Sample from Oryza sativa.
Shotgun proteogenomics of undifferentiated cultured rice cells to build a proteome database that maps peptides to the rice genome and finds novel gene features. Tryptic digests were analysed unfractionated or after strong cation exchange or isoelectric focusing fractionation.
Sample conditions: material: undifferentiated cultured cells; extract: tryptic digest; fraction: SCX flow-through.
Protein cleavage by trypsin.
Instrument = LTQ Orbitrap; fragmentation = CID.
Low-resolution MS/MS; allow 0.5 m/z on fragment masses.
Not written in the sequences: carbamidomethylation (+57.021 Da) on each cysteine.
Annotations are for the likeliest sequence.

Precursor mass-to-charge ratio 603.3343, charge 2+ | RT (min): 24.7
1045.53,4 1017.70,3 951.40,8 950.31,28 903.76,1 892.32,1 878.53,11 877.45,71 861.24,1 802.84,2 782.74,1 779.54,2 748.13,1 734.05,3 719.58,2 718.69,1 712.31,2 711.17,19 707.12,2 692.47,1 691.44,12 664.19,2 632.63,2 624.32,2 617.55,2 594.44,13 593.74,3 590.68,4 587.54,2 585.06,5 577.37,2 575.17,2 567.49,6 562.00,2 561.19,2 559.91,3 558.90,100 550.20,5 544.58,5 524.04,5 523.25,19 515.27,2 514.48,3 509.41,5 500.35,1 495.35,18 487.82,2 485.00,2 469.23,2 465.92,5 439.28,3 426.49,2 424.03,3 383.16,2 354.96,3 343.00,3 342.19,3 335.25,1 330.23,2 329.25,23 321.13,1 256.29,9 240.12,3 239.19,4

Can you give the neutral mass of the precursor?
Take the m/z, subtract 1.00728, multiply what remains by 2, and you get 1204.654 Da.

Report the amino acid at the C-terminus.
Alanine, i.e. A.

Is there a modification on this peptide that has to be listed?
Modifications to report: none.

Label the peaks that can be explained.
y4 (329.25), y8 (711.17), y11 +PAA (950.31), b2 +VR (256.29), b5 +PAA (495.35), b7 +PV (691.44), b9 +GE (877.45), b11 +PA (1045.53), b11++ (523.25), b12++ +A (558.90), b2-NH3 (239.19), b6-NH3 (575.17), precursor-H2O++ (594.44), b7 isotope (692.47), y8 isotope (712.31), b9 isotope (878.53), y11 isotope (951.40)

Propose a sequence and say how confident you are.
VRPAAPVGEPAAA
Confidence in the match: 0.99
Competing matches: none

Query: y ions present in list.
y4, y8 and y11.